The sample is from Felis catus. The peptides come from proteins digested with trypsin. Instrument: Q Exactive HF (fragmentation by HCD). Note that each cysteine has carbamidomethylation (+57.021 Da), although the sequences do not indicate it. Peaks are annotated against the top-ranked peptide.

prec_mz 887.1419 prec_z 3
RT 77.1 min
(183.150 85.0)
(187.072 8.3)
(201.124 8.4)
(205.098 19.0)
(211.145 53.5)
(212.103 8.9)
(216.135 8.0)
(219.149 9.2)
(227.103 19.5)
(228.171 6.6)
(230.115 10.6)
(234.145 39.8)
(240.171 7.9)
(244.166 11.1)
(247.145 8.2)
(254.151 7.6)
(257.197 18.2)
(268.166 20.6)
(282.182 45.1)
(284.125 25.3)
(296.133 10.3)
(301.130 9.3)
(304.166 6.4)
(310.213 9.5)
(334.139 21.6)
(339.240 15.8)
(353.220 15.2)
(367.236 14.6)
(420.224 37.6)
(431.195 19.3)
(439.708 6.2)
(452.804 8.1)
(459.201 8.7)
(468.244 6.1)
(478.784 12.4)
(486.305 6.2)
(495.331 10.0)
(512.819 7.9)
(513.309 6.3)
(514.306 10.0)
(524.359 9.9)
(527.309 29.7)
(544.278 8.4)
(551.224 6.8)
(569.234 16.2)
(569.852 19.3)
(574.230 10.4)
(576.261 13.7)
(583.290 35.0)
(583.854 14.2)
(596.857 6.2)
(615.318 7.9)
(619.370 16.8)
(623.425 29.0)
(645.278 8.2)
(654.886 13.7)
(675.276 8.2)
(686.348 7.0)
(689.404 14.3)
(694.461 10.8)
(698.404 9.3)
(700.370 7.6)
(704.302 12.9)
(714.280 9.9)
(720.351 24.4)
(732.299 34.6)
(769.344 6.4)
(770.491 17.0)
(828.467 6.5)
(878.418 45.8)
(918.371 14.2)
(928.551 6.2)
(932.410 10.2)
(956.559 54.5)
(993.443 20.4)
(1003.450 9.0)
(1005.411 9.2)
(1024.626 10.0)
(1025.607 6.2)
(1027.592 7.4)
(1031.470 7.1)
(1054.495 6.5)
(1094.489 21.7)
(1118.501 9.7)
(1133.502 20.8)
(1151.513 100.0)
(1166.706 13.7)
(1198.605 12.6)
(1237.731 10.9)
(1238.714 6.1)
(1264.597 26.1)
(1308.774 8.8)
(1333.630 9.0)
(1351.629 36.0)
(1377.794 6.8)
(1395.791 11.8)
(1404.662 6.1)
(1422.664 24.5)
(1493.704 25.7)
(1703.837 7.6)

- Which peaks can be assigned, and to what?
  1151.51 [y10] | 183.15 [int. PL-28] | 956.56 [b9] | 211.15 [int. PL] | 878.42 [y7] | 282.18 [int. PIA] | 234.15 [y2] | 420.22 [y3] | 1351.63 [y12] | 583.29 [y4] | 527.31 [b10^2] | 623.43 [b6] | 1264.60 [y11] | 1493.70 [y14] | 284.13 [int. GEP] | 1422.66 [y13] | 720.35 [y5] | 1094.49 [y9] | 334.14 [int. FGE] | 1133.50 [y10-18] | 268.17 [int. GPL] | 993.44 [y8] | 227.10 [int. EP] | 431.20 [y7-17^2] | 205.10 [int. FG] | 257.20 [b2] | 770.49 [b7] | 619.37 [b12^2] | 353.22 [int. PIAA] | 367.24 [int. GPLV] | 689.40 [b14-18^2] | 583.85 [b11^2] | 1166.71 [b11] | 576.26 [y10^2] | 654.89 [b13^2] | 478.78 [b9^2] | 1395.79 [b14] | 1237.73 [b12] | 230.12 [int. AAS] | 296.13 [int. GTH] | 514.31 [int. PLVFG] | 524.36 [b5] | 310.21 [int. PLV] | 698.40 [b14^2] | 301.13 [int. HY] | 219.15 [int. VF-28] | 1333.63 [y12-18] | 212.10 [int. AAS-18] | 1308.77 [b13] | 459.20 [int. GTHY] | 201.12 [int. SL] | 187.07 [int. GE] | 247.15 [int. VF] | 216.14 [y2-18] | 240.17 [b2-17] | 1703.84 [y16] | 1377.79 [b14-18] | 304.17 [int. VFG] | 439.71 [y7^2] | 1404.66 [y13-18]

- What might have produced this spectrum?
  KKGPLVFGEPIAASLGTDGTHYWSK
Confidence: firm, 99%

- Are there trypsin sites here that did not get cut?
  The count is 2, after K1 and K2.

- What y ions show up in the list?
  y2, y3, y4, y5, y7, y8, y9, y10, y11, y12, y13, y14 and y16.